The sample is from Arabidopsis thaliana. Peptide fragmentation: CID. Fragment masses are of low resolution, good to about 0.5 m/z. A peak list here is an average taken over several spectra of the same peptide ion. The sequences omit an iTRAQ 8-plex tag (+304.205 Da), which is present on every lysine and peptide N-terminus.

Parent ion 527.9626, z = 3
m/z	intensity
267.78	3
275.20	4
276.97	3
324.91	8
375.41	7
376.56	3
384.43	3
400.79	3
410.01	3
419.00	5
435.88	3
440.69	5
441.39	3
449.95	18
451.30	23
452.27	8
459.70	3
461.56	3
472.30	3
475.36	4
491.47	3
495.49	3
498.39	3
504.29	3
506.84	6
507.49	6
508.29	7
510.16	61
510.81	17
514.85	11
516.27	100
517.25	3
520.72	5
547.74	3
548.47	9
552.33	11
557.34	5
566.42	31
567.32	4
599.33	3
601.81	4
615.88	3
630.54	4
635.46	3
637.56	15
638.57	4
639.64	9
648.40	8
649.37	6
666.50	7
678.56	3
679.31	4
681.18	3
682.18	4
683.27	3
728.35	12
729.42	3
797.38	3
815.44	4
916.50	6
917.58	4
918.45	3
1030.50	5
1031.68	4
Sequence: FFESTNTK (high, 99%)
Mods: only the fixed ones; Calculated mass: 1580.8660 Da; Backbone bonds with an ion: 6 of 7; Protein: Protein disulfide isomerase-like 1-1 (PDIL1-1, Q9XI01); Residues: 262-269; Species: Arabidopsis thaliana; Residues whose order the peaks leave open: F1-F2
Annotated peaks: 566.42 -> b7^2; 451.30 -> y1; 449.95 -> b5-H2O^2; 728.35 -> b3; 552.33 -> y2; 648.40 -> y3-H2O; 666.50 -> y3; 916.50 -> b5; 1030.50 -> b6; 815.44 -> b4; 917.58 -> b5 M+1; 797.38 -> b4-H2O; 599.33 -> b2; 729.42 -> b3 M+1